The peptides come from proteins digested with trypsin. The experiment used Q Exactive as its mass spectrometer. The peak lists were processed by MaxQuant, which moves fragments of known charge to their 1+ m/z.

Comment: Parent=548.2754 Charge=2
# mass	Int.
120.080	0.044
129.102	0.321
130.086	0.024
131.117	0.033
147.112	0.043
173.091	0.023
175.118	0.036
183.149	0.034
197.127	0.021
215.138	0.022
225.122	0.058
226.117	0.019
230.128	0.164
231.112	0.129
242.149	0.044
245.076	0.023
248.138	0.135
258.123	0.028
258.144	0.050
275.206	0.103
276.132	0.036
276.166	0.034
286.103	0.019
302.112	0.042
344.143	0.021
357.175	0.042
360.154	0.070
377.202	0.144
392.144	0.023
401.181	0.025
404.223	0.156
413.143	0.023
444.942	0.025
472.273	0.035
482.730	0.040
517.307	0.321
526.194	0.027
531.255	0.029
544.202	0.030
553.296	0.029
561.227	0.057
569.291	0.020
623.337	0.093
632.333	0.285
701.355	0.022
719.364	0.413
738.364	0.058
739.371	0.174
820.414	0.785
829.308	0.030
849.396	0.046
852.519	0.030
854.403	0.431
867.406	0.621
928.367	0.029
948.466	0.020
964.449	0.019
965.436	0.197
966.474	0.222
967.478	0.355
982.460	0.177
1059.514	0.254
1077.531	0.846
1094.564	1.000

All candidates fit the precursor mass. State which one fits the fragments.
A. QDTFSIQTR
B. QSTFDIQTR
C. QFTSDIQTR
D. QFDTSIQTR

C, sequence QFTSDIQTR.

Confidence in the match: firm, 99%
Fragment ions:
  820.414 y7
  719.364 y6
  967.478 y8
  517.307 y4
  632.333 y5
  404.223 y3
  248.138 a2
  360.154 b3-NH3
  561.227 b5-H2O
  120.080 imm F
  357.175 int. DIQ
  175.118 y1
  276.132 b2
  276.166 y2
  258.123 b2-H2O
  701.355 y6-H2O